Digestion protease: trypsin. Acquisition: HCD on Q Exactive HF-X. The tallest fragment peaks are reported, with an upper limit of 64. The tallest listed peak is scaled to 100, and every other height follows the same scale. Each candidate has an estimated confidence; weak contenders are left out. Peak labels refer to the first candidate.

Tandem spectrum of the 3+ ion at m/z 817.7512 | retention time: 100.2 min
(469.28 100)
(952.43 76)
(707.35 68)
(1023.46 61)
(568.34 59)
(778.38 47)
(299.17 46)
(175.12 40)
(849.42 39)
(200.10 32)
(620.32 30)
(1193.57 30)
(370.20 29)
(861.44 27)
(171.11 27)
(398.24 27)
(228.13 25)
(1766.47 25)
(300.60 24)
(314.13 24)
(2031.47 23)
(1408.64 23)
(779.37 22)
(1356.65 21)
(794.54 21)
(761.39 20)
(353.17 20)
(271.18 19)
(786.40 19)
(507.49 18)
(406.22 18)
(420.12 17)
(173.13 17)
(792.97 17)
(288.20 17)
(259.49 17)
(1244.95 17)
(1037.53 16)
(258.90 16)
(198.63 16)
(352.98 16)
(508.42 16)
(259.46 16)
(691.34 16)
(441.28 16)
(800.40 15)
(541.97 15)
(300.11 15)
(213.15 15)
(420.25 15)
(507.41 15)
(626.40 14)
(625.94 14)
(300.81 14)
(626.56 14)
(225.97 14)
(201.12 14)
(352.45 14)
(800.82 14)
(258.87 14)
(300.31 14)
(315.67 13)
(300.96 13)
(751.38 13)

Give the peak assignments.
| m/z | ion |
|---|---|
| 171.11 | internal-AV |
| 175.12 | y1 |
| 200.10 | b3 |
| 228.13 | internal-GAV |
| 271.18 | y2-NH3 |
| 288.20 | y2 |
| 299.17 | b4 |
| 314.13 | internal-PTD |
| 398.24 | b5 |
| 441.28 | a6 |
| 469.28 | b6 |
| 568.34 | b7 |
| 620.32 | y6 |
| 707.35 | y7 |
| 751.38 | y23³⁺ |
| 778.38 | y8 |
| 849.42 | y9 |
| 952.43 | y10 |
| 1023.46 | y11 |
| 1193.57 | y13 |

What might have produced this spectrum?
AGAVVAVPTDTLYGLACAASCSAALR - 0.99